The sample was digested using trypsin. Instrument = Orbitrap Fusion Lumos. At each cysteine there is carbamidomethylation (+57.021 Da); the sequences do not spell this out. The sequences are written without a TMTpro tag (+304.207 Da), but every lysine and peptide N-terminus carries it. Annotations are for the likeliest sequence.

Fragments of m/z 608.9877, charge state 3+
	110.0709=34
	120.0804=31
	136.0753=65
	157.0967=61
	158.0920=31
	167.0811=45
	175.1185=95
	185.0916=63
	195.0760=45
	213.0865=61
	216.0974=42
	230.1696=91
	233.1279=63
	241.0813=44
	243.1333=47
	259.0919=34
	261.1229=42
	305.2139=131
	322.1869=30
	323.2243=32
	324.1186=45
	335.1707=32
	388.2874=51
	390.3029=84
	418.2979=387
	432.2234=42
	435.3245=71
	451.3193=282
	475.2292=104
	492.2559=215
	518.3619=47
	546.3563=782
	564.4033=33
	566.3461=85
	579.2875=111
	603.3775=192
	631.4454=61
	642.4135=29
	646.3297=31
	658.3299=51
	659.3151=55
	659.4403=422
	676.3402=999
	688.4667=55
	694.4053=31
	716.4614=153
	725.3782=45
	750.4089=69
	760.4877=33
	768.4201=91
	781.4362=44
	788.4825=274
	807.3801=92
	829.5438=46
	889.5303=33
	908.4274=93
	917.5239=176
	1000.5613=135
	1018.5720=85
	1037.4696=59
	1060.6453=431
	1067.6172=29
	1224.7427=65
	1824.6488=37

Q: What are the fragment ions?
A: 175.12 -> y1 +R, 492.26 -> y4 +PYG, 579.29 -> y5 +S, 676.34 -> y6 +P, 807.38 -> y7 +M, 908.43 -> y8 +T, 1037.47 -> y9 +E, 418.30 -> b1 +L, 546.36 -> b2 +Q, 659.44 -> b3 +L, 788.48 -> b4 +E, 917.52 -> b5 +E, 1018.57 -> b6 +T, 158.09 -> y1-NH3, 475.23 -> y4-NH3, 658.33 -> y6-H2O, 659.32 -> y6-NH3, 642.41 -> b3-NH3, 1000.56 -> b6-H2O, 390.30 -> a1, 518.36 -> a2, 631.45 -> a3, 760.49 -> a4, 889.53 -> a5, 157.10 -> internal PS-CO, 167.08 -> internal PS-H2O, 185.09 -> internal PS, 233.13 -> internal PY-CO, 241.08 -> internal EE-H2O, 243.13 -> internal LE, 259.09 -> internal EE, 261.12 -> internal PY, 136.08 -> Imm-Y, 305.21 -> whole tag

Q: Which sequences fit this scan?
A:
1. LQLEETMPSPYGR: 99%

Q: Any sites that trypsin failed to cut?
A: No, none.